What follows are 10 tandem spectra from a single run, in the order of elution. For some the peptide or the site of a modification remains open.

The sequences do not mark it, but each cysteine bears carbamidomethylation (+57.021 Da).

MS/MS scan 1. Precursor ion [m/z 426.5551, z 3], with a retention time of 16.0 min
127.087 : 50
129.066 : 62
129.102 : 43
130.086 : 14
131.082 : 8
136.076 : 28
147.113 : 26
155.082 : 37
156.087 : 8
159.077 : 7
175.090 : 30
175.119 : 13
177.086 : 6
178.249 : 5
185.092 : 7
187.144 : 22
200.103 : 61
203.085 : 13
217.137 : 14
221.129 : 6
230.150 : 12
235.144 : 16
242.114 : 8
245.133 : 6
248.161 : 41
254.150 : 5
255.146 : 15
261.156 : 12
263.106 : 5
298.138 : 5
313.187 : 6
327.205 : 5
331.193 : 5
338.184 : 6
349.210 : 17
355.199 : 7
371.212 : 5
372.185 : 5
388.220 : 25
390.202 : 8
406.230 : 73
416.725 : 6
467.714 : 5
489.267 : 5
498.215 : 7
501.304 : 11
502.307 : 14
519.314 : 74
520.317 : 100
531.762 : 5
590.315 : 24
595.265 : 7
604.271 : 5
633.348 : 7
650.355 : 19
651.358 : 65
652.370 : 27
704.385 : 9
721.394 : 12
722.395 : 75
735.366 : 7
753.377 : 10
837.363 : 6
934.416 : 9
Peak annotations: no assignments
Shortlist: unassigned
Some peaks fit a peptide that may have been co-isolated: GAAMIGTTK, 2+, precursor 425.23. Ions: b2 129.07 | y1 147.11 | b3 200.10 | y2 248.16 | y3 349.21 | y4 406.23 | y5 519.31 | y6 650.36 | y7 721.39

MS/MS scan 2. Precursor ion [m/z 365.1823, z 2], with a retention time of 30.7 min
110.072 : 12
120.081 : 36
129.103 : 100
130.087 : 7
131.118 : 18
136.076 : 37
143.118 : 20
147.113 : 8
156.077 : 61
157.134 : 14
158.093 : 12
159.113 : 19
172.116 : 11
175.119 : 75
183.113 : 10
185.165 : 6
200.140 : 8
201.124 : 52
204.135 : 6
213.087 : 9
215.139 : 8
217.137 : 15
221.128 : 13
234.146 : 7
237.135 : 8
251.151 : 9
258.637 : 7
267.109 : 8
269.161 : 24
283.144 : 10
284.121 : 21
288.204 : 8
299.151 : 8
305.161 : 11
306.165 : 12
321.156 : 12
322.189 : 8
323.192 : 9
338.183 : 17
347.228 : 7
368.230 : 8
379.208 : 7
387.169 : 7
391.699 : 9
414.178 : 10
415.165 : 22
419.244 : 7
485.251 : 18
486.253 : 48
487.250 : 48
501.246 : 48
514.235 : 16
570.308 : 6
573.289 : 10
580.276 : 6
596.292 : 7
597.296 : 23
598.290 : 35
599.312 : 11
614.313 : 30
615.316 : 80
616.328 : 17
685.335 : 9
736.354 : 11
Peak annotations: no assignments
Shortlist: no peptide assigned

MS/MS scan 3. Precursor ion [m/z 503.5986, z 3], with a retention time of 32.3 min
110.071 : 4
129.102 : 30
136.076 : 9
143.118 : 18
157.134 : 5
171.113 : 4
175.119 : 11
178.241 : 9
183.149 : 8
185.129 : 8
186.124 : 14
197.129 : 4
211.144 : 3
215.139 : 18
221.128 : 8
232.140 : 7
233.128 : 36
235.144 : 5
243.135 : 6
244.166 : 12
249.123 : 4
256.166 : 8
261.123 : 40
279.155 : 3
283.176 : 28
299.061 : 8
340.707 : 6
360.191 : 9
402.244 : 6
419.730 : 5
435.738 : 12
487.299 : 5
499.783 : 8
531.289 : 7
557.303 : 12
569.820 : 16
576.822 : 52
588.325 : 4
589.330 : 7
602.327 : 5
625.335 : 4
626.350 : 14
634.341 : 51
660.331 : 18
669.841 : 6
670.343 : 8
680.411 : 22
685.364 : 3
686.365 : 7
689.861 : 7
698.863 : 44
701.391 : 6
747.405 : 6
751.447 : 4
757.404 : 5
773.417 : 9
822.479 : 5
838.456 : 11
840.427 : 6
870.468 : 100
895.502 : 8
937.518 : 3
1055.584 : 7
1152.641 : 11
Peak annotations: immonium H 110.07 | a2 143.12 | b2 171.11 | y1 175.12 | y8 2+ 419.73 | y5 487.30 | y6 602.33 | y13 2+ 669.84 | y13 2+ isotope 670.34 | y7 701.39 | y8 838.46 | y9 937.52
Shortlist:
  GLSGEQVHVDAAAVR: strong
Modified residues: none; Elemental formula: C63H105N21O22; Calculated monoisotopic mass: 1507.7743 Da; Matched intensity: 10%; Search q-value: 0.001
Probable co-eluting peptide: LAAAPTPPLR, 2+, precursor 503.81. Ions: b2 185.13 | b3 256.17 | y6 680.41 | y7 751.45 | y8 822.48

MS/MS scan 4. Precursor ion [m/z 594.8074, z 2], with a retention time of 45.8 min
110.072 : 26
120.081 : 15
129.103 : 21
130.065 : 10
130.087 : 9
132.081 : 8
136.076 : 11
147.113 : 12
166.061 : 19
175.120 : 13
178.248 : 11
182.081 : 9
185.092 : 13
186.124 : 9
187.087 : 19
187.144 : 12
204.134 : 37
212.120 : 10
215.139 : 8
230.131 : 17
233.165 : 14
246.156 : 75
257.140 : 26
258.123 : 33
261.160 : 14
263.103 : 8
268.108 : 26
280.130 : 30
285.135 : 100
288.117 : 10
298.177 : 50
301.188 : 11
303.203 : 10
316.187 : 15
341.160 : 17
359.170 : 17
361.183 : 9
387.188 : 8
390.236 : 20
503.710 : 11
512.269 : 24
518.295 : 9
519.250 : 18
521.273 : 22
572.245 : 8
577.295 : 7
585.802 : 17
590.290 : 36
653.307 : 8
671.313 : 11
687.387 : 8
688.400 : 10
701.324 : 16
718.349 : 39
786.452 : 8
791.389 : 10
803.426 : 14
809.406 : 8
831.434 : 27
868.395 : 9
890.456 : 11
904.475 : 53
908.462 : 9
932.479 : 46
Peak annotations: no assignments
Shortlist: no peptide assigned

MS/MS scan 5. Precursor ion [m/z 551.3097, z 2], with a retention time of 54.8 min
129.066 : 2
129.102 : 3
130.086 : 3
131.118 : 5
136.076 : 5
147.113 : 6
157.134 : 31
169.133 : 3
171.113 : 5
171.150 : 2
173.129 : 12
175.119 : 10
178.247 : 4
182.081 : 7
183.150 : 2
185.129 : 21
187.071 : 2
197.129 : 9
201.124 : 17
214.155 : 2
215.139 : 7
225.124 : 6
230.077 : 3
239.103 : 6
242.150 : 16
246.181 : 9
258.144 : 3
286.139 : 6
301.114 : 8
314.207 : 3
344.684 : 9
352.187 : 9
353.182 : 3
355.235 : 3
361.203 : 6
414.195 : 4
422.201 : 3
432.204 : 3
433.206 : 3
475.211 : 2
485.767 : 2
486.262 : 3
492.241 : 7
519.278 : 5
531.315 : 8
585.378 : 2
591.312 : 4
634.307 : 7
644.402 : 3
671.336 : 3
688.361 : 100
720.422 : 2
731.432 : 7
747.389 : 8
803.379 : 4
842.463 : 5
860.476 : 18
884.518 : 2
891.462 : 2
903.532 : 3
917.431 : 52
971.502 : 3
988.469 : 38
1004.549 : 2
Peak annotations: y1-H2O 129.10 | y1-NH3 130.09 | y1 147.11 | a2 214.16 | b2-NH3 225.12 | b2 242.15 | y2 246.18 | b3 355.24 | y9-H2O 2+ 485.77 | y5 519.28 | y6 634.31 | y7 747.39 | y8-H2O 842.46 | y8 860.48 | y9-NH3 971.50
Shortlist:
  IQLLDASDVK: very strong
Modified residues: none; Elemental formula: C48H84N12O17; Calculated monoisotopic mass: 1100.6077 Da; Matched intensity: 18%; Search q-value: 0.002
Probable co-eluting peptide: IAGGDPVMWR, 2+, precursor 551.28. Ions: y1 175.12 | b2 185.13 | b5 414.20 | y3 492.24 | y4 591.31 | y5 688.36 | y8 917.43 | y9 988.47

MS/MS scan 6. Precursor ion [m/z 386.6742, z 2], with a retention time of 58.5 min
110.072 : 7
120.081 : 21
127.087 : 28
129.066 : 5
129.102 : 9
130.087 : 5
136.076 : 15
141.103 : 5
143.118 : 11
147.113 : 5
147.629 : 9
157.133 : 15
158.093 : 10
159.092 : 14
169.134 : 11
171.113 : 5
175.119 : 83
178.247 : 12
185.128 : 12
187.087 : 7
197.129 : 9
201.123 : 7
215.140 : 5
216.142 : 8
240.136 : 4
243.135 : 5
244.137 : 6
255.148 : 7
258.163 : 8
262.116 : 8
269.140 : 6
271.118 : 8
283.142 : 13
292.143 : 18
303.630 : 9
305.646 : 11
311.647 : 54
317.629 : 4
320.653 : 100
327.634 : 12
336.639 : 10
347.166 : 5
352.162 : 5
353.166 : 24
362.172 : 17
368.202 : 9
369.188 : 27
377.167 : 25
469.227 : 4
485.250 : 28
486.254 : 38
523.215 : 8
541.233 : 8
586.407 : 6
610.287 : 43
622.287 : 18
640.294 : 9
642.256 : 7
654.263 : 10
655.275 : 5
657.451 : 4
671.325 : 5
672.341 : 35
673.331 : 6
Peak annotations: no assignments
Shortlist: none found

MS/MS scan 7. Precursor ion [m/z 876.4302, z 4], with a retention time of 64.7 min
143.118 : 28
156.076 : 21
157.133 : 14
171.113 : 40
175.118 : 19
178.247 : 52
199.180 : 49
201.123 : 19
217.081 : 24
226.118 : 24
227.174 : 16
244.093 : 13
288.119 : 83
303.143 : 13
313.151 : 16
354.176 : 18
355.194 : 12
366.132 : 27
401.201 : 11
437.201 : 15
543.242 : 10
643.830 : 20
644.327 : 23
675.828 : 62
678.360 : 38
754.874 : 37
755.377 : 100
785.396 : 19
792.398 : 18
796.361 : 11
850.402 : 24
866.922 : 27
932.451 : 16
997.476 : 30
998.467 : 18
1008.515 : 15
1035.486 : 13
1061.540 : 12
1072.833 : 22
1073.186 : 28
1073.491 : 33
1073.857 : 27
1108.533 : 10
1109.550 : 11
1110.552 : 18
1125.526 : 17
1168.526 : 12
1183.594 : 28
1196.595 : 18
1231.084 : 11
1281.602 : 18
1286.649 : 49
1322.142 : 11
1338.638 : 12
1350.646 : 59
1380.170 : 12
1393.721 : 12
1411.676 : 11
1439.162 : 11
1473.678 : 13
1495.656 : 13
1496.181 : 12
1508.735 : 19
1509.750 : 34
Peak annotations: no assignments
Shortlist: no confident match

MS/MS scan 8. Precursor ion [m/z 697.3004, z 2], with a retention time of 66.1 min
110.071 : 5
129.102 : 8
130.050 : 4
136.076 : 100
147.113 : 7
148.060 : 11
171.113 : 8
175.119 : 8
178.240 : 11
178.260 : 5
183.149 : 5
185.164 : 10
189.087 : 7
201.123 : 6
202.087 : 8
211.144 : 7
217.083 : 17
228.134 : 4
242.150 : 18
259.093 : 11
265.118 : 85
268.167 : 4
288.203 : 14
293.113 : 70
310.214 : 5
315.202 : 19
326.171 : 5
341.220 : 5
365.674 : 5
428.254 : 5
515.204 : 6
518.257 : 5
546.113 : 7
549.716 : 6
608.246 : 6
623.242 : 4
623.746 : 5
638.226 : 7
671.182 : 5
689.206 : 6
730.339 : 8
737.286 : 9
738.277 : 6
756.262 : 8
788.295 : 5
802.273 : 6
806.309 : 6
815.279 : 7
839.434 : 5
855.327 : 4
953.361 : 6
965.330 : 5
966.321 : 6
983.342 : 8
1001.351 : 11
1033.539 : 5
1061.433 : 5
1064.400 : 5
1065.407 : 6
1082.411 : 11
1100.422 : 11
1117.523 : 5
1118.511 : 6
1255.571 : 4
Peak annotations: no assignments
Shortlist: not identified

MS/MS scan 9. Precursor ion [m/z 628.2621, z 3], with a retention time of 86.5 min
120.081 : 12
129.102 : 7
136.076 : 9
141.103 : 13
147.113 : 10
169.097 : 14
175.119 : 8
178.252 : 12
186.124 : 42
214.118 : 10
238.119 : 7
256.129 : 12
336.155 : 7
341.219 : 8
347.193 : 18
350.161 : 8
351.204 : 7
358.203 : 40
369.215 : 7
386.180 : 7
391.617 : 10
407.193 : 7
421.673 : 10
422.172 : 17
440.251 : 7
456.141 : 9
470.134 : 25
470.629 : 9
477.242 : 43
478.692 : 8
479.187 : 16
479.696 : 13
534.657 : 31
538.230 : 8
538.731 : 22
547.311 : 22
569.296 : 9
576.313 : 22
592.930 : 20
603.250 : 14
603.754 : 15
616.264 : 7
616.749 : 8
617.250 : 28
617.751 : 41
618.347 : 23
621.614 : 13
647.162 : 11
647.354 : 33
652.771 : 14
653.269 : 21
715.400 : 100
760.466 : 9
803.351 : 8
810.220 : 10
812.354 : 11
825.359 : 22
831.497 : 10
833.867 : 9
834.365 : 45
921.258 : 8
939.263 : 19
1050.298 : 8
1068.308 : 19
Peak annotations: no assignments
Shortlist: no peptide assigned

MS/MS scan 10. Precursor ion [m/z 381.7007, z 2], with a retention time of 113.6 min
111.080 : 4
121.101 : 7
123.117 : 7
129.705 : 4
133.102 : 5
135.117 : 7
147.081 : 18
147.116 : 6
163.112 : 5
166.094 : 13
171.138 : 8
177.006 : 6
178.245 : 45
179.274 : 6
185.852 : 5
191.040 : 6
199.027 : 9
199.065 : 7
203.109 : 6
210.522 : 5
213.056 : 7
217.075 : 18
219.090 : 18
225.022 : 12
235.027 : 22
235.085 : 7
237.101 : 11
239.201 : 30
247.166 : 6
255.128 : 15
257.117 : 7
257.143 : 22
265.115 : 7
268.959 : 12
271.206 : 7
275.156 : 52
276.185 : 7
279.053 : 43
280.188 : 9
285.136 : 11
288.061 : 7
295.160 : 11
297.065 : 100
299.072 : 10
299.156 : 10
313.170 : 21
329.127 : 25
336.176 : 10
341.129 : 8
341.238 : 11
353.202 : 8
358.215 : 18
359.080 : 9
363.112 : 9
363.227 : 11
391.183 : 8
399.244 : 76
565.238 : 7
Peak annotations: no assignments
Shortlist: none found

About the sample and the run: Derived from Moorella thermoacetica ATCC 39073. Sample details: strain: ATCC 39073. Proteolysis: trypsin. The spectra come from Orbitrap Fusion Lumos, and fragmentation was by HCD.